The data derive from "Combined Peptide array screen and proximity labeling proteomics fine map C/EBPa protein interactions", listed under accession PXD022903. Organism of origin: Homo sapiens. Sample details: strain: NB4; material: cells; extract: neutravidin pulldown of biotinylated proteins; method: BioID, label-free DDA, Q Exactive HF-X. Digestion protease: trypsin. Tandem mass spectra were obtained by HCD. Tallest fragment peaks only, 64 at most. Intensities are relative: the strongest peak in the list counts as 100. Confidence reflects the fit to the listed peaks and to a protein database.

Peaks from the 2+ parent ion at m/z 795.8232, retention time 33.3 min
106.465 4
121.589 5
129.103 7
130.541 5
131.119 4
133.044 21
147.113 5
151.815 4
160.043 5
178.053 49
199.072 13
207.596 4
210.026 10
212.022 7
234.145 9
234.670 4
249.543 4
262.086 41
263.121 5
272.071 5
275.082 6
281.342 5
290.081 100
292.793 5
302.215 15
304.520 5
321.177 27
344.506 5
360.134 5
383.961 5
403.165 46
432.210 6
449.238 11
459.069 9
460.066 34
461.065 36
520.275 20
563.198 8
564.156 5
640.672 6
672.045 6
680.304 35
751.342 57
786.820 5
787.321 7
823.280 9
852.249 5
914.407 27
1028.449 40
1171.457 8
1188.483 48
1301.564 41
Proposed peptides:
  C[Carbamidomethyl]ELC[Carbamidomethyl]NYAC[Carbamidomethyl]AQSSK | 99%
Error: +2.9 ppm; Share of listed intensity explained: 69%; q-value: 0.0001; Observed mass: 1589.632 Da
Fragment matches: y1 (147.113) | y2 (234.145) | y3 (321.177) | y4 (449.238) | y5 (520.275) | y6 (680.304) | y7 (751.342) | y8 (914.407) | y9 (1028.449) | y10 (1188.483) | y11 (1301.564) | b2 (290.081) | b3 (403.165) | b4 (563.198) | y1-18 (129.103) | y4-17 (432.210) | y10-17 (1171.457) | b2-18 (272.071) | b6-17 (823.280) | a1 (133.044) | a2 (262.086) | p-18^2 (786.820) | int C[Carbamidomethyl]N (275.082) | int C[Carbamidomethyl]AQ (360.134) | p-18^2 isotope (787.321)